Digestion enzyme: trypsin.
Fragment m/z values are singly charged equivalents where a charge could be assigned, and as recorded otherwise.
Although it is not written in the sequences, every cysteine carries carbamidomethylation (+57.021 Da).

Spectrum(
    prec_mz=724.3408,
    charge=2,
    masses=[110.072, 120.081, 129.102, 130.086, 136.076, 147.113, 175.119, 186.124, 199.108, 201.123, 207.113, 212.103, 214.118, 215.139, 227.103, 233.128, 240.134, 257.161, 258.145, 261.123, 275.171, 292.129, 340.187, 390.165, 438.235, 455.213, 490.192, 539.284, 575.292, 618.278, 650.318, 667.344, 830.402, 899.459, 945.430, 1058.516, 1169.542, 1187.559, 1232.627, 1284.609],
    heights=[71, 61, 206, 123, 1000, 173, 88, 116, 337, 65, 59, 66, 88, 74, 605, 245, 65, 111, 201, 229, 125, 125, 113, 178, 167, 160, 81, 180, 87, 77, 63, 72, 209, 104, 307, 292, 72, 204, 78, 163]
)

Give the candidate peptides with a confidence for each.
1. YPEIDYQTYQK: 99%

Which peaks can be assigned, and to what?
136.076  imm Y
227.103  internal PE
199.108  internal PE-28
945.430  y7
1058.516  y8
233.128  a2
261.123  b2
830.402  y6
129.102  y1-18
1187.559  y9
258.145  y2-17
539.284  y4
390.165  b3
147.113  y1
438.235  y3
1284.609  y10
455.213  internal PEID
292.129  internal YQ
275.171  y2
130.086  y1-17
340.187  internal PEI
257.161  y2-18
618.278  b5
1169.542  y9-18
667.344  y5
650.318  y5-17